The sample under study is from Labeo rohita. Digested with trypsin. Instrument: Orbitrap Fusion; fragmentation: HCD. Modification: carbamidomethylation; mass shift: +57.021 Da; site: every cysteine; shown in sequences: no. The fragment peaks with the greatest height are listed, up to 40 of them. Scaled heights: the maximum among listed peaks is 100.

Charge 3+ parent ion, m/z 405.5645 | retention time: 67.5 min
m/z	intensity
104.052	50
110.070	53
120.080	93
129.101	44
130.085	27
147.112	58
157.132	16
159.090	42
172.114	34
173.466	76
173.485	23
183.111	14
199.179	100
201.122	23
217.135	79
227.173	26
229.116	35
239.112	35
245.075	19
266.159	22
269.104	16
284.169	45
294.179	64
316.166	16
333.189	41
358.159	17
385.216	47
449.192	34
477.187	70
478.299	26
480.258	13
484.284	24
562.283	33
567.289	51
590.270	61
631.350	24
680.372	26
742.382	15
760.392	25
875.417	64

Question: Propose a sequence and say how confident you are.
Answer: LLLDEFVTHK (confidence 99%)

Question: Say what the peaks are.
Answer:
y1	147.112
y2	284.169
y3	385.216
y4	484.284
y5	631.350
y6	760.392
y7	875.417
b2	227.173
y1-H2O	129.101
y1-NH3	130.085
y2-H2O	266.159
y6-H2O	742.382
a2	199.179
internal-LDE	358.159
imm. H	110.070
imm. F	120.080

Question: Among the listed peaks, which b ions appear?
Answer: b2.

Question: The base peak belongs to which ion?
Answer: The peak at m/z 199.179 is a2: the first 2 residues (LL), charge 1+, minus CO.

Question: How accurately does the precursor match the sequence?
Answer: m/z (calc) = 405.5642; error = +0.8 ppm.